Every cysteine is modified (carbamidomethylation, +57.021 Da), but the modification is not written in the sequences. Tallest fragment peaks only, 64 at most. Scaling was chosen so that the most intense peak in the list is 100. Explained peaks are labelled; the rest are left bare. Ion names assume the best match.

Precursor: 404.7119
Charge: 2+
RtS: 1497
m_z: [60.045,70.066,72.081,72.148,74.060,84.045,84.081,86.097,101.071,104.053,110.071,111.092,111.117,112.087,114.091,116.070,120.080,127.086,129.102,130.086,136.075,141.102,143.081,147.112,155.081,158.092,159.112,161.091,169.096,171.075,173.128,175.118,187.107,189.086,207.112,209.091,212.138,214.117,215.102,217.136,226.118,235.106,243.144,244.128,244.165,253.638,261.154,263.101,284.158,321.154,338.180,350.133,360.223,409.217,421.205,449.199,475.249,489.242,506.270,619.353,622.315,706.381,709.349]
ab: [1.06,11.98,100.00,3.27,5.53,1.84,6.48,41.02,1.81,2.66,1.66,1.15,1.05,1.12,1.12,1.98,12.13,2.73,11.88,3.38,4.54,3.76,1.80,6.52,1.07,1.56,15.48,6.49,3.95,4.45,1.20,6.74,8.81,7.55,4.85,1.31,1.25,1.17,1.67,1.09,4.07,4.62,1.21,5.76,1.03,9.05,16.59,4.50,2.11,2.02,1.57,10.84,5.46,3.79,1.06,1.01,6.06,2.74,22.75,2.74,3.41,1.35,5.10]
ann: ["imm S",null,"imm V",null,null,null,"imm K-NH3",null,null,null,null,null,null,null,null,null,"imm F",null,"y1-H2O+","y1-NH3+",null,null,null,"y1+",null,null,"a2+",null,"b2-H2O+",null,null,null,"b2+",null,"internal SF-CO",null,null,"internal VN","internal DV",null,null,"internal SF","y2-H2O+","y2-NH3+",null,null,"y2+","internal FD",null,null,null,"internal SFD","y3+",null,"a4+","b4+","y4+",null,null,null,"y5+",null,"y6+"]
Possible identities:
1) VSFDVNK [0.99]
Modifications: none
Theoretical neutral mass: 807.4127 Da
Error: -4.2 ppm
Observed mass: 807.409 Da
Order not fixed by the main ion series: none
Probably mixed in: TSLPAYR [z=2] - 175.118: y1+, 189.086: b2+, 338.180: y2+, 409.217: y3+, 506.270: y4+, 619.353: y5+, 706.381: y6+

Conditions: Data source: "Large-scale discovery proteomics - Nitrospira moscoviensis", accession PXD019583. Sample origin: Nitrospira moscoviensis. Sample details: run type: fraction series; strain: M-1; genome: NZ_CP011801.1; material: cells; medium: NOB mineral salts medium with nitrite; setting: membrane bioreactor, steady state; extract: soluble protein fraction, high pH reversed-phase fractionated; fraction: high pH fraction 3. Proteins were proteolysed with trypsin. Mass spectrometer used: Q Exactive.